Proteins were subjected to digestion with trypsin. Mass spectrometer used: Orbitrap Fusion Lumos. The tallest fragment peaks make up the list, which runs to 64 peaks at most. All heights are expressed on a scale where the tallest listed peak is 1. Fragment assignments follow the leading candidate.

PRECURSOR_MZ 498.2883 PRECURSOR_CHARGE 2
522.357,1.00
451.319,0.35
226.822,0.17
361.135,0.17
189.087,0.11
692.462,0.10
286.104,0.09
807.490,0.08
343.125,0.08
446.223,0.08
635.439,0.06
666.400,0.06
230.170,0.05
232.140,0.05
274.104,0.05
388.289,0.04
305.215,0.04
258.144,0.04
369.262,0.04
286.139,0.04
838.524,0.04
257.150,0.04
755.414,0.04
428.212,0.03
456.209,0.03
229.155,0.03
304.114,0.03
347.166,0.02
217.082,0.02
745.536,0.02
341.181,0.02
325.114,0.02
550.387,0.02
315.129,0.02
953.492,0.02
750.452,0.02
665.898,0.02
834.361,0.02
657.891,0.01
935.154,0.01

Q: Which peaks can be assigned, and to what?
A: 451.319 y1 +K[TMTpro] | 522.357 y2 +A | 635.439 y3 +I | 692.462 y4 +G | 807.490 y5 +D | 189.087 b2 +ST | 304.114 b3 +D | 361.135 b4 +G | 286.104 b3-H2O | 343.125 b4-H2O | 456.209 b5-H2O | 217.082 internal-TD | 274.104 internal-TDG | 286.139 internal-DGI | 305.215 intact tag

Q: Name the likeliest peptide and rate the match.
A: STDGIAK[TMTpro]
P(correct): 98%

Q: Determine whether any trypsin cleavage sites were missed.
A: None.

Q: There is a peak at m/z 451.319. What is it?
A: Ion y1 is the peak at m/z 451.319: the last residue (K), charge 1+.

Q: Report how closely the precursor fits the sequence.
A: Theory gives m/z 498.2883; the error is then +0.1 ppm.

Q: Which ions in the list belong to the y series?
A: y1, y2, y3, y4 and y5.